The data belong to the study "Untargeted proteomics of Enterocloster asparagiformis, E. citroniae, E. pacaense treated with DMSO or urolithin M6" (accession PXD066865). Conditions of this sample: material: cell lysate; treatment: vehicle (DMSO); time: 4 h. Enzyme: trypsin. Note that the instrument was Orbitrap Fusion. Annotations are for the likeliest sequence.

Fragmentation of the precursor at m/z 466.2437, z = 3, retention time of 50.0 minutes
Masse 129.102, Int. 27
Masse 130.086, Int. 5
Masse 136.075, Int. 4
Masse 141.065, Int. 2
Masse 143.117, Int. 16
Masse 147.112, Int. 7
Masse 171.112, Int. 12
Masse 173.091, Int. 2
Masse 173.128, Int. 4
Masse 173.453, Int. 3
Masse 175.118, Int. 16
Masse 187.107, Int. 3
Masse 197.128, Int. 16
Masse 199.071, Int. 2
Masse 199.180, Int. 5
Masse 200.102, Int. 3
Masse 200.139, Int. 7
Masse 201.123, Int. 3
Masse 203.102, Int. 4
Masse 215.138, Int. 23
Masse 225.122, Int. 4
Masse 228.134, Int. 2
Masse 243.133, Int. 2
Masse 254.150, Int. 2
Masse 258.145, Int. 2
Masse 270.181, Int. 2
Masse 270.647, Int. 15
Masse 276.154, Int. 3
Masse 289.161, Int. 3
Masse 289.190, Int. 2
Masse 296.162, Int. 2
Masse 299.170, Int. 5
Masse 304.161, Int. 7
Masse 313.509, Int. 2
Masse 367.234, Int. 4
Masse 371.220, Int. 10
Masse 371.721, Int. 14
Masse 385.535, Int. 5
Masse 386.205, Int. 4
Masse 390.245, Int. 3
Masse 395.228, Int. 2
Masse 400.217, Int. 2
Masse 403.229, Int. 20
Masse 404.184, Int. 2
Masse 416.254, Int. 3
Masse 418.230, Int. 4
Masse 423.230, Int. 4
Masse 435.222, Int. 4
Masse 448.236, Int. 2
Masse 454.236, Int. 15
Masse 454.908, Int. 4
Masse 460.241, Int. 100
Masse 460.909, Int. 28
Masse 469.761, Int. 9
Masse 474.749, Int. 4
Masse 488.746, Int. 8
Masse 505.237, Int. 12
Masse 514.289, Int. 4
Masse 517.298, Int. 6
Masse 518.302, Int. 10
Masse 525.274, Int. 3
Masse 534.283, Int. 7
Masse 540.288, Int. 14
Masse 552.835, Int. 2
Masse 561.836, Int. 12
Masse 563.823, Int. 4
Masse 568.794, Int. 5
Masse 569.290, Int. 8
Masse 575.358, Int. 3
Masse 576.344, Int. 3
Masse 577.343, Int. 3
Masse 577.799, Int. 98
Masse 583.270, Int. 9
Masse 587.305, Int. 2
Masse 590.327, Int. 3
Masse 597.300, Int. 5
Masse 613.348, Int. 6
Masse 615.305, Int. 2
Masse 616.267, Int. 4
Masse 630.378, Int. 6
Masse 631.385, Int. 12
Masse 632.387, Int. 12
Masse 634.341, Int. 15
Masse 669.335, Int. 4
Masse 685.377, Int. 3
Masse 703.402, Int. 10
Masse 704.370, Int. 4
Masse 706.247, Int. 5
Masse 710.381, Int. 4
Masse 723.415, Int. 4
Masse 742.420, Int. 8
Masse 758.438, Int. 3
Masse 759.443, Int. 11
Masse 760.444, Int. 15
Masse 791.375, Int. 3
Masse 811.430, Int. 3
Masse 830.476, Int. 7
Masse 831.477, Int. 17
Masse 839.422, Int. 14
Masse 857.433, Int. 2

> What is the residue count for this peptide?
11 residues in total.

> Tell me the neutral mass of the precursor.
It is 1395.709 Da, since (m/z − 1.00728) × 3 gives that value.

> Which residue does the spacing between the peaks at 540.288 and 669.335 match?
gap=129.047; residue=glutamate (E); residue mass=129.043

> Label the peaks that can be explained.
* 173.128 = internal LS-28
* 175.118 = y1
* 201.123 = internal LS
* 215.138 = a2
* 225.122 = b2-18
* 243.133 = b2
* 270.647 = y4(2+)
* 304.161 = y2
* 385.535 = y9(3+)
* 386.205 = y3-17
* 403.229 = y3
* 423.230 = y10(3+)
* 460.241 = precursor-18(3+)
* 469.761 = y7(2+)
* 488.746 = b8-18(2+)
* 525.274 = y8-18(2+)
* 534.283 = y8(2+)
* 540.288 = y4
* 568.794 = y9-18(2+)
* 569.290 = y9-17(2+)
* 577.799 = y9(2+)
* 597.300 = b5-18
* 615.305 = b5
* 634.341 = y10(2+)
* 669.335 = y5
* 710.381 = b6-18
* 839.422 = b7-18
* 857.433 = b7

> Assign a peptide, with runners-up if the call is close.
ELSERLEHVER
ID confidence: secure
Another precursor seems to contribute: VAQLVEAAK (2+, m/z 464.78): y1 147.112, b2 171.112, b3 299.170, y4 418.230, y5 517.298, y6 630.378, y7 758.438